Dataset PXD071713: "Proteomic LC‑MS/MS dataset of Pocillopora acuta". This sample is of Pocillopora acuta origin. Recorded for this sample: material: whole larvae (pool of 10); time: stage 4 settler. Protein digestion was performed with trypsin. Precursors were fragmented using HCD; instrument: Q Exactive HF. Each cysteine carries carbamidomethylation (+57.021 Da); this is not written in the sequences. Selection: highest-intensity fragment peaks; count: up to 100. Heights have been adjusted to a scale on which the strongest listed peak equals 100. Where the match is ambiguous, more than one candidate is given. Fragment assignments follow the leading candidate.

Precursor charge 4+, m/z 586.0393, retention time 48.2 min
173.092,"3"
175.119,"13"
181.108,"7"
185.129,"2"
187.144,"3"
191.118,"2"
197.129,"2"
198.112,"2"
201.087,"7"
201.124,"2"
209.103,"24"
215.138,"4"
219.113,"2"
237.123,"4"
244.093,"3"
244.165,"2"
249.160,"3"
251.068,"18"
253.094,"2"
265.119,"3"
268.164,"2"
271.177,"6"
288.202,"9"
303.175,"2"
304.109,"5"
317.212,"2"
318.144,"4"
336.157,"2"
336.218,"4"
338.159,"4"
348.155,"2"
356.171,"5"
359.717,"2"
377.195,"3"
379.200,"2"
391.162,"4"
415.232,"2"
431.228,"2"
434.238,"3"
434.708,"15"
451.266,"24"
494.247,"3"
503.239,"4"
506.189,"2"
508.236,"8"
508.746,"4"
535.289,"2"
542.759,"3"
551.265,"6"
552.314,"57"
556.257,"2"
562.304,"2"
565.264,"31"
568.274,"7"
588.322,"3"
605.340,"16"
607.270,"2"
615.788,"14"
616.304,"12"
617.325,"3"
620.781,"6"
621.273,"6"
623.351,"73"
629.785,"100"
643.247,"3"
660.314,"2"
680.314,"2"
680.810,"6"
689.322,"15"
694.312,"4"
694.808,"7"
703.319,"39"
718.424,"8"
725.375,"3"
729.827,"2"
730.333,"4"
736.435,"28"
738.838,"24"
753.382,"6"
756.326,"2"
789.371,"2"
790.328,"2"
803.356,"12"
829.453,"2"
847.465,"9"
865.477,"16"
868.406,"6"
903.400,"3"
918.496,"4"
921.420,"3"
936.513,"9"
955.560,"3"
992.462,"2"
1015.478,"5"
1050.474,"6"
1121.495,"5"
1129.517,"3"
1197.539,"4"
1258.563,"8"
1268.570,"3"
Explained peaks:
y1 +R	175.119
y2 +I	288.202
y3 +Y	451.266
y4 +T	552.314
y5 +A	623.351
y6 +L	736.435
y7 +E	865.477
y8 +A	936.513
b2 +HA	209.103
b3 +F	356.171
b4 +F	503.239
b6 +LH	753.382
b6^2+	377.195
b7 +D	868.406
b7^2+	434.708
b8 +F	1015.478
b9 +N	1129.517
b9^2+	565.264
b10 +E	1258.563
b10^2+	629.785
b11^2+ +F	703.319
b12^2+ +A	738.838
b13^2+ +E	803.356
y2-NH3	271.177
y3-NH3	434.238
y4-NH3	535.289
y5-H2O	605.340
y5-H2O^2+	303.175
y6-H2O	718.424
y6-H2O^2+	359.717
y7-H2O	847.465
y8-H2O	918.496
b3-H2O	338.159
b9-H2O^2+	556.257
b10-H2O^2+	620.781
b10-NH3^2+	621.273
b11-H2O^2+	694.312
b11-NH3^2+	694.808
b12-H2O^2+	729.827
a2	181.108
AT internal	173.092
LA internal	185.129
AF-CO internal	191.118
AE internal	201.087
AF internal	219.113
TY-CO internal	237.123
NE internal	244.093
HD internal	253.094
TY internal	265.119
ATY-H2O internal	318.144
ATY internal	336.157
EFA internal	348.155
FNE internal	391.162
DFNE internal	506.189
b12-H2O^2+ isotope	730.333
Best match: HAFFLHDFNEFAELATYIR
Assignment confidence: 99%
Formula: C112H153N27O29 | Calculated mass: 2340.1328 Da | Error: -2.0 ppm | Measured neutral mass: 2340.128 Da | Order not shown by the fragments: H1-A2, L5-H6